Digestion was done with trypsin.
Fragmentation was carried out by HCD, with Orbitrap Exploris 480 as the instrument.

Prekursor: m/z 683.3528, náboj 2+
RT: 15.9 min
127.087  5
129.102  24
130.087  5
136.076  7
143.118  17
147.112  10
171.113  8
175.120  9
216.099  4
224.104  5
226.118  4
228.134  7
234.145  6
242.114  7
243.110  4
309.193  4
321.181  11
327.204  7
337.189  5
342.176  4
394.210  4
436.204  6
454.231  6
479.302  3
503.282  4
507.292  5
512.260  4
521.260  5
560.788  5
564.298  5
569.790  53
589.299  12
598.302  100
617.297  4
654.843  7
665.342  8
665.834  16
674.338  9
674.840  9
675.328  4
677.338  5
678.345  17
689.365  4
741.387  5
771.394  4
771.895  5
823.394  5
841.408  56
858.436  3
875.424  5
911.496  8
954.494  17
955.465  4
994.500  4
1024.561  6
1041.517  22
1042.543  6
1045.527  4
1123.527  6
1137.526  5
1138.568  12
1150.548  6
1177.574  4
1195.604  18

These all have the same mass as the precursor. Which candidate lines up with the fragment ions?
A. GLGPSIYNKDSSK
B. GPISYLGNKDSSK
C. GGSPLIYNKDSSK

A, namely GLGPSIYNKDSSK. Count the b and y ions that match: 18 for A, 8 for B and 10 for C.

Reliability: almost certain
What each peak is:
- y1-H2O, 129.102
- y1-NH3, 130.087
- imm(Y), 136.076
- a2, 143.118
- y1, 147.112
- b2, 171.113
- int. GPS-H2O, 224.104
- b3, 228.134
- y2, 234.145
- int. GPS, 242.114
- y3, 321.181
- b5-H2O, 394.210
- y4, 436.204
- b6-H2O, 507.292
- y9-H2O^2, 512.260
- y9^2, 521.260
- y10-H2O^2, 560.788
- y5, 564.298
- y10^2, 569.790
- y11-H2O^2, 589.299
- y11^2, 598.302
- y12^2, 654.843
- precursor-H2O^2, 674.338
- precursor-NH3^2, 674.840
- y6, 678.345
- y7-H2O, 823.394
- y7, 841.408
- y8, 954.494
- y9, 1041.517
- b10, 1045.527
- y10, 1138.568
- y11-H2O, 1177.574
- y11, 1195.604